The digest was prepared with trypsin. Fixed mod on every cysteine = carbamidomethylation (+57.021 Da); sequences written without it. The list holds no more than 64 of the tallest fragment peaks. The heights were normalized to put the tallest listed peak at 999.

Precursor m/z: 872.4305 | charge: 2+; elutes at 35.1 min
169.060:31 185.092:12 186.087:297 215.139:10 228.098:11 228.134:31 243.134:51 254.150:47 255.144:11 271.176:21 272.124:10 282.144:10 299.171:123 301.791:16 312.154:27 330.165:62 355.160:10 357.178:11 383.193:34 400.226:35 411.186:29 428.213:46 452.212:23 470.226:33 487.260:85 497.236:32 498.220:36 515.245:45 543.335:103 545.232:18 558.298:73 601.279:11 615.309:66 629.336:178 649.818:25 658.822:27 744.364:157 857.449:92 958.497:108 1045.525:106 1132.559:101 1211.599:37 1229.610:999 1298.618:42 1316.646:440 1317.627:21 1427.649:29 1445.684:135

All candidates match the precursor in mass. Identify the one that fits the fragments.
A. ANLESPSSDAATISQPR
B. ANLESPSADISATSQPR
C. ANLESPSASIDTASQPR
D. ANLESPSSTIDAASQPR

Final answer: D, ANLESPSSTIDAASQPR. Series b and y, matched ions: 14 for A, 13 for B, 14 for C and 18 for D.

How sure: 99%
What each peak is: 169.06 (b2-NH3); 185.09 (SP internal); 186.09 (b2); 215.14 (TI internal); 228.13 (NL internal); 243.13 (LE internal); 255.14 (y2-NH3); 271.18 (a3); 272.12 (SPS internal); 282.14 (b3-NH3); 299.17 (b3); 312.15 (LES-H2O internal); 330.17 (LES internal); 357.18 (NLE internal); 400.23 (y3); 411.19 (b4-NH3); 428.21 (b4); 487.26 (y4); 497.24 (b5-H2O); 498.22 (b5-NH3); 515.25 (b5); 558.30 (y5); 601.28 (PSSTID internal); 615.31 (y12²⁺); 629.34 (y6); 649.82 (y13-H2O²⁺); 658.82 (y13²⁺); 744.36 (y7); 857.45 (y8); 958.50 (y9); 1045.53 (y10); 1132.56 (y11); 1211.60 (y12-H2O); 1229.61 (y12); 1316.65 (y13); 1445.68 (y14)